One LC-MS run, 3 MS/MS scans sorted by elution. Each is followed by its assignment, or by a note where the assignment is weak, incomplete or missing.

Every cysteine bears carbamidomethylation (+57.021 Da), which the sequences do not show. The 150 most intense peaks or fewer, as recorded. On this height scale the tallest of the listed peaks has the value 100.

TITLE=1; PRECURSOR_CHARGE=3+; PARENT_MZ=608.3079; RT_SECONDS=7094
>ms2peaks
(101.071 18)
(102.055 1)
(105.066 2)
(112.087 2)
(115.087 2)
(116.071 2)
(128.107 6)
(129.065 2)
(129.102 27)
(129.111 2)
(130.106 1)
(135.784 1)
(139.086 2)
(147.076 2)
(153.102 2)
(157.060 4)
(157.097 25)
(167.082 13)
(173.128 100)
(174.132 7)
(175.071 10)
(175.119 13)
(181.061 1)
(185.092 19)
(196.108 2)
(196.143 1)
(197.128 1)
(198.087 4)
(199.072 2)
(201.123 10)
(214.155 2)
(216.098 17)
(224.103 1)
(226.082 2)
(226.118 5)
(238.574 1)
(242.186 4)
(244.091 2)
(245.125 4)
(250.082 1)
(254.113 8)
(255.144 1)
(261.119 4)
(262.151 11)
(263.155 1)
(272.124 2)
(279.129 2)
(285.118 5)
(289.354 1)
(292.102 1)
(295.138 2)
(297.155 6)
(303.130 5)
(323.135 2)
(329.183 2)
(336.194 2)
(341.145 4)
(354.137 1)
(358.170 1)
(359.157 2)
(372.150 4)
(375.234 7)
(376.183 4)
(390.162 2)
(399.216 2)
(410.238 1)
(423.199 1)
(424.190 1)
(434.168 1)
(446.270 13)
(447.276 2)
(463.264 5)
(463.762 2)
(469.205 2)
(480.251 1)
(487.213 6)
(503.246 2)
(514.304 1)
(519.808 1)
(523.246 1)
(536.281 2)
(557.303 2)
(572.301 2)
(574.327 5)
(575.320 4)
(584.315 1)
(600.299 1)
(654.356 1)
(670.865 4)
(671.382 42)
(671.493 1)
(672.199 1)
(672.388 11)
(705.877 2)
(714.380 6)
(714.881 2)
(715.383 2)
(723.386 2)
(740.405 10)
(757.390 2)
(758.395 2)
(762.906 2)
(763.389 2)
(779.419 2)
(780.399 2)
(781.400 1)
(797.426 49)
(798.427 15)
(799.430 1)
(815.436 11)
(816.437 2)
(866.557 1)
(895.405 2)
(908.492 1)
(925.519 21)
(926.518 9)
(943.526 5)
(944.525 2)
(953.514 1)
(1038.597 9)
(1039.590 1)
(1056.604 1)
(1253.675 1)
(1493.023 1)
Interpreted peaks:
175.119 y1 +R
262.151 y2 +S
375.234 y3 +I
446.270 y4 +A
574.327 y5 +Q
671.382 y6 +P
336.194 y6(2+)
895.405 y8 +GS(ph)
201.123 b2 +SL
245.125 y2-NH3
557.303 y5-NH3
654.356 y6-NH3
740.405 y7-H3PO4
797.426 y8-H3PO4
399.216 y8-H3PO4(2+)
925.519 y9-H3PO4
463.264 y9-H3PO4(2+)
503.246 y9-H2O(2+)
1038.597 y10-H3PO4
519.808 y10-H3PO4(2+)
670.865 y13-H3PO4(2+)
714.380 y14-H3PO4(2+)
762.906 y15-H3PO4(2+)
173.128 a2
147.076 int. SS-CO
157.060 int. SS-H2O
157.097 int. PS-CO
167.082 int. PS-H2O
175.071 int. SS
185.092 int. PS
198.087 int. SQ-H2O
216.098 int. SQ
226.118 int. PQ
242.186 int. LK
254.113 int. PSS-H2O
272.124 int. PSS
285.118 int. SSQ-H2O
297.155 int. PQA
303.130 int. SSQ
329.183 int. SQL
359.157 int. PSSS
390.162 int. SSSQ
410.238 int. PQAI
487.213 int. PSSSQ
600.299 int. PSSSQL
101.071 imm(Q)
112.087 imm(R-NH3)
174.132 a2 iso1
263.155 y2 iso1
447.276 y4 iso1
463.762 y9-H3PO4(2+) iso1
672.388 y6 iso1
714.881 y14-H3PO4(2+) iso1
715.383 y14-H3PO4(2+) iso2
798.427 y8-H3PO4 iso1
799.430 y8-H3PO4 iso2
926.518 y9-H3PO4 iso1
Suggested sequence: SLPSSSQLKGS(ph)PQAISR
Estimated confidence: almost certain, 99%
Also possible: none close
Chemical formula: C73H128N23O29P; Precursor mass error: +1.8 ppm

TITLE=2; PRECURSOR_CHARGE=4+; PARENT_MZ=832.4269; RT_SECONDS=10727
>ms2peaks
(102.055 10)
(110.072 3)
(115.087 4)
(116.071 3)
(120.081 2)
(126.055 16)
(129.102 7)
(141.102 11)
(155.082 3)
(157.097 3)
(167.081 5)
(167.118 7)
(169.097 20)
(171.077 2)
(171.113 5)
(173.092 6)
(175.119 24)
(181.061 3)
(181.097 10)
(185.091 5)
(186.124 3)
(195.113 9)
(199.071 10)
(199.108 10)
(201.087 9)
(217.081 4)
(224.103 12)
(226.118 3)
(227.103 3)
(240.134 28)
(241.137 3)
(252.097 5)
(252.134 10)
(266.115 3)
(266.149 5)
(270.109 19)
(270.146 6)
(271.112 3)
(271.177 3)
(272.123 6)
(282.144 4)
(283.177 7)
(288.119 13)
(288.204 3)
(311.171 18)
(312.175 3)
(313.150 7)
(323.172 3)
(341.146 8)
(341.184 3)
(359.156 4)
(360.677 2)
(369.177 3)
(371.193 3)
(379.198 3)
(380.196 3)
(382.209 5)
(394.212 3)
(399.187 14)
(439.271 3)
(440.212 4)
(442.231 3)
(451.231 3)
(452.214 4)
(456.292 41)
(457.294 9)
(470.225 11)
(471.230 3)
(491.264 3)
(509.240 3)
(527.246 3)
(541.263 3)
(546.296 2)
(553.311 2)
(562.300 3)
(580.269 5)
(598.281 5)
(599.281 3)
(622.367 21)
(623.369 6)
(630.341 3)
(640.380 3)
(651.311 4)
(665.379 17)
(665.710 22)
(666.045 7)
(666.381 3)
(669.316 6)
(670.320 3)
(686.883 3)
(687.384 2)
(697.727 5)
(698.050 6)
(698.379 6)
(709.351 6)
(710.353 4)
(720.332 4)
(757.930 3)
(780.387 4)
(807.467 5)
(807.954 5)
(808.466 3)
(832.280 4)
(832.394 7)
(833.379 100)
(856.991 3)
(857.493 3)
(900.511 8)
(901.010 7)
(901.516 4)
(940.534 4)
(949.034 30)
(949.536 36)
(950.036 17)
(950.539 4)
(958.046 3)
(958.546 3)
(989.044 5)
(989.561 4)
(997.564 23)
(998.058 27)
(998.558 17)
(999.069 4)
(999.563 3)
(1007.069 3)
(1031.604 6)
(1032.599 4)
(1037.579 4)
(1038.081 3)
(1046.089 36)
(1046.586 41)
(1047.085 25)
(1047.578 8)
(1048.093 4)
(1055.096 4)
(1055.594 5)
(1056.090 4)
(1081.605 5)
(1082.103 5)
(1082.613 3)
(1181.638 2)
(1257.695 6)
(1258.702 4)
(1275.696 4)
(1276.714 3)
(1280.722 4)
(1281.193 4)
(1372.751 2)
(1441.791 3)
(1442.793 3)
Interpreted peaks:
175.119 y1 +R
288.204 y2 +I
456.292 y4 +PA
720.332 y6 +PS(ph)
360.677 y6(2+)
217.081 b2 +ES
288.119 b3 +A
359.156 b4 +A
527.246 b6 +PA
598.281 b7 +A
669.316 b8 +A
271.177 y2-NH3
439.271 y4-NH3
622.367 y6-H3PO4
1031.604 y10-H3PO4
1257.695 y12-H3PO4
757.930 y14-H3PO4(2+)
807.467 y15-H3PO4(2+)
856.991 y16-H3PO4(2+)
900.511 y17-H3PO4(2+)
949.034 y18-H3PO4(2+)
997.564 y19-H3PO4(2+)
1046.089 y20-H3PO4(2+)
1081.605 y21-H3PO4(2+)
1181.638 y23-H3PO4(2+)
199.071 b2-H2O
270.109 b3-H2O
341.146 b4-H2O
509.240 b6-H2O
580.269 b7-H2O
651.311 b8-H2O
102.055 a1
141.102 int. AP-CO
155.082 int. TA-H2O
157.097 int. PS-CO
167.081 int. PS-H2O
167.118 int. PP-CO
169.097 int. AP
171.113 int. PT-CO
173.092 int. TA
181.097 int. PT-H2O
185.091 int. PS
195.113 int. PP
199.108 int. PT
201.087 int. AE
226.118 int. PQ
227.103 int. PE
240.134 int. AAP
252.134 int. APT-H2O
266.149 int. APP
270.146 int. APT
272.123 int. AEA
282.144 int. PPS
311.171 int. AAPA
341.184 int. AAPT
369.177 int. AEAP
379.198 int. PPPS
399.187 int. PTAE
452.214 int. PEPQ
470.225 int. PTAEA
640.380 int. PSVVTR
241.137 int. AAP iso1
271.112 b3-H2O iso1
312.175 int. AAPA iso1
457.294 y4 iso1
471.230 int. PTAEA iso1
599.281 b7 iso1
623.369 y6-H3PO4 iso1
670.320 b8 iso1
857.493 y16-H3PO4(2+) iso1
901.010 y17-H3PO4(2+) iso1
901.516 y17-H3PO4(2+) iso2
949.536 y18-H3PO4(2+) iso1
950.036 y18-H3PO4(2+) iso2
950.539 y18-H3PO4(2+) iso3
998.058 y19-H3PO4(2+) iso1
998.558 y19-H3PO4(2+) iso2
999.069 y19-H3PO4(2+) iso3
1032.599 y10-H3PO4 iso1
1046.586 y20-H3PO4(2+) iso1
1047.085 y20-H3PO4(2+) iso2
1047.578 y20-H3PO4(2+) iso3
1082.103 y21-H3PO4(2+) iso1
1082.613 y21-H3PO4(2+) iso2
1258.702 y12-H3PO4 iso1
Suggested sequence: ESAAPAAAPTAEAPPPSVVTRPEPQALPS(ph)PAIR
Estimated confidence: almost certain, 99%
Also possible: none close
Chemical formula: C143H233N40O49P; Precursor mass error: +2.3 ppm

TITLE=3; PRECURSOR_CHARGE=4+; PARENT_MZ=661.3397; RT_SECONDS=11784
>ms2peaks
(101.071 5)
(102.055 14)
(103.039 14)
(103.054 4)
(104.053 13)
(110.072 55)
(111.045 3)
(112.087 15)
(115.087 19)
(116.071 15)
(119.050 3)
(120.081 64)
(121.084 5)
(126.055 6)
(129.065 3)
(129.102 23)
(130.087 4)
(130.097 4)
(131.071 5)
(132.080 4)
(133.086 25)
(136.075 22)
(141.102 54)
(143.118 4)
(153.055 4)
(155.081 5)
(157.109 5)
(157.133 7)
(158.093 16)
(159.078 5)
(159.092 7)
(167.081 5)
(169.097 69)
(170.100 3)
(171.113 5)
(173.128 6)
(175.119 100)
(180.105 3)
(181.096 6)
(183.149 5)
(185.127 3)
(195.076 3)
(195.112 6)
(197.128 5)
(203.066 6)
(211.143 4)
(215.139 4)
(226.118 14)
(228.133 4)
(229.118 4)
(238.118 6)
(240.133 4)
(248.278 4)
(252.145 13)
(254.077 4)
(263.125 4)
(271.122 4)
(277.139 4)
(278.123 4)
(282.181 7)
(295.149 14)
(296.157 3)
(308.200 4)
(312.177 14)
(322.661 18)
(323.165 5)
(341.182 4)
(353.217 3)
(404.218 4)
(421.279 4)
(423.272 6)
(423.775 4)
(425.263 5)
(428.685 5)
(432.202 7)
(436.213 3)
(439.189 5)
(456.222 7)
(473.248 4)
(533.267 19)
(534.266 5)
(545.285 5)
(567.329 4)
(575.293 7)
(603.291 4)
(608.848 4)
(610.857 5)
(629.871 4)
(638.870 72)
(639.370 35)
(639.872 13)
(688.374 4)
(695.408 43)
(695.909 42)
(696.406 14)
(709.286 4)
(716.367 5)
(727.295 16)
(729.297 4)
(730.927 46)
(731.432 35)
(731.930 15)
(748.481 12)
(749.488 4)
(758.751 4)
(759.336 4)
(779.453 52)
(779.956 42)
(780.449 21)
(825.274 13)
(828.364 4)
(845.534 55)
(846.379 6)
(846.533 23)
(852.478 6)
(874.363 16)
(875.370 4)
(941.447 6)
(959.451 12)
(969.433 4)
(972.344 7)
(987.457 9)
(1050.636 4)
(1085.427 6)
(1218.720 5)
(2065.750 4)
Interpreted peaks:
175.119 y1 +R
312.177 y2 +H
425.263 y3 +I
748.481 y6 +PII
845.534 y7 +P
423.272 y7(2+)
638.870 y11(2+)
695.408 y12(2+) +L
730.927 y13(2+) +A
779.453 y14(2+) +P
203.066 b2 +DS
825.274 b7
972.344 b8 +F
1085.427 b9 +L
157.109 y1-H2O
158.093 y1-NH3
295.149 y2-NH3
727.295 b7-H3PO4
874.363 b8-H3PO4
987.457 b9-H3PO4
141.102 int. PA-CO
143.118 int. LG-CO
157.133 int. AL-CO
169.097 int. PA
171.113 int. LG
183.149 int. LP-CO
185.127 int. AL
195.112 int. PP
211.143 int. LP
282.181 int. LPA
421.279 int. PPII
432.202 int. GSMR
456.222 int. PSRD
603.291 int. PSRDF
716.367 int. PSRDFL
104.053 imm(M)
110.072 imm(H)
112.087 imm(R-NH3)
120.081 imm(F)
121.084 imm(F) iso1
170.100 int. PA iso1
423.775 y7(2+) iso1
639.370 y11(2+) iso1
639.872 y11(2+) iso2
695.909 y12(2+) iso1
696.406 y12(2+) iso2
731.432 y13(2+) iso1
731.930 y13(2+) iso2
749.488 y6 iso1
779.956 y14(2+) iso1
846.533 y7 iso1
875.370 b8-H3PO4 iso1
Suggested sequence: DSS(ph)PSRDFLPALGSMRPPIIIHR
Estimated confidence: more likely than not, 75%
Also possible: DSSPS(ph)RDFLPALGSMRPPIIIHR - less likely, 20%
The fragments leave the site open.

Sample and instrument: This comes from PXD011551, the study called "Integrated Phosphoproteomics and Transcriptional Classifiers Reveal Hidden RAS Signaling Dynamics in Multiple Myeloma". The material is from Homo sapiens. Phosphoproteomics of human multiple myeloma cell lines to study RAS-related signaling. Here two lines, MM.1S and AMO-1, are profiled in three biological replicates each, label-free. Proteins were digested with trypsin. Spectra from Q Exactive Plus, fragmentation method HCD.